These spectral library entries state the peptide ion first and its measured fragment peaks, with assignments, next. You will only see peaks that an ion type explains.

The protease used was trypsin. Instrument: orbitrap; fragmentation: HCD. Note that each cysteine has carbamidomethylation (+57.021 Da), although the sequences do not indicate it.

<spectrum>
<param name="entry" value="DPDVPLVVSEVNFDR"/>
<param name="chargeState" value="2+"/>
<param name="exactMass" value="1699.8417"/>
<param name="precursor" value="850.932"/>
<mzs>120.081 175.120 183.150 185.093 187.109 211.145 213.088 310.105 310.213 312.156 328.114 399.188 409.282 427.182 551.266 637.839 650.330 736.395 779.378 866.394 965.467 1064.536 1177.613 1256.678 1274.673</mzs>
<intensities>60 48 50 38 44 83 104 51 63 27 731 172 36 155 28 65 36 30 32 148 224 140 64 33 999</intensities>
<label>"immonium F" "y1" "PL-CO internal" "a2" "VS internal" "PL internal" "b2" "b3-H2O" "VPL internal" "PDV internal" "b3" "a4" "VPLV internal" "b4" "y4" "y11^2" "y5" "b7" "y6" "y7" "y8" "y9" "y10" "y11-H2O" "y11"</label>
</spectrum>
How sure: 0.99

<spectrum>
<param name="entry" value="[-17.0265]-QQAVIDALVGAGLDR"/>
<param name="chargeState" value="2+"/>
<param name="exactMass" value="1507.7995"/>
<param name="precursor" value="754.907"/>
<mzs>175.118 240.097 311.134 382.207 410.199 460.255 588.304 687.375 871.488 986.519 1099.589</mzs>
<intensities>207 422 999 194 558 176 428 207 158 195 176</intensities>
<label>"y1" "b2" "b3" "a4" "b4" "y4" "y6" "y7" "y9" "y10" "y11"</label>
</spectrum>
How sure: 0.99